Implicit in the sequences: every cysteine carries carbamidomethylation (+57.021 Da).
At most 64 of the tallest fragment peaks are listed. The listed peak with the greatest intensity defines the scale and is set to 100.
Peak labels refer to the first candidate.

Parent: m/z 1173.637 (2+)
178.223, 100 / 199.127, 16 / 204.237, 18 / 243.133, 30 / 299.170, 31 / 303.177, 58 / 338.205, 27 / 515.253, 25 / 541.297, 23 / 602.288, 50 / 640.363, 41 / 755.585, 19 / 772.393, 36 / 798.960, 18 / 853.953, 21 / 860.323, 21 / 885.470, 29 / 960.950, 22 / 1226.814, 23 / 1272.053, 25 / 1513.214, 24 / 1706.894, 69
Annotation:
303.177  y_2+
515.253  y_4+
602.288  y_5+
772.393  y_7+
885.470  y_8+
1706.894  y_16+
853.953  y_16++
243.133  b_2+
541.297  b_5+
640.363  b_6+
338.205  b_3-H2O+
299.170  int(LAN)
Top hit: EILANVPTPENAVLLAVSPDQR (confidence 0.90)
Modified residues: none
Protein's organism: Mycolicibacterium smegmatis
Neutral mass: 2345.259 Da
Order not fixed by the main ion series: E1-I2, L3-N5, P7-L14, A16-V17, P19-D20, Q21-R22

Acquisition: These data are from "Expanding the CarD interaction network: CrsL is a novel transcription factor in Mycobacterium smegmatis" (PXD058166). This one is from Mycolicibacterium smegmatis. Sample conditions: material: cells; genotype: wild type (untagged); time: stationary phase (24 h); medium: Middlebrook 7H9 with 0.2% glycerol and 0.05% Tween 80; extract: anti-FLAG immunoprecipitation eluate. The proteins had been digested by trypsin. These are HCD spectra acquired on Orbitrap Fusion Lumos.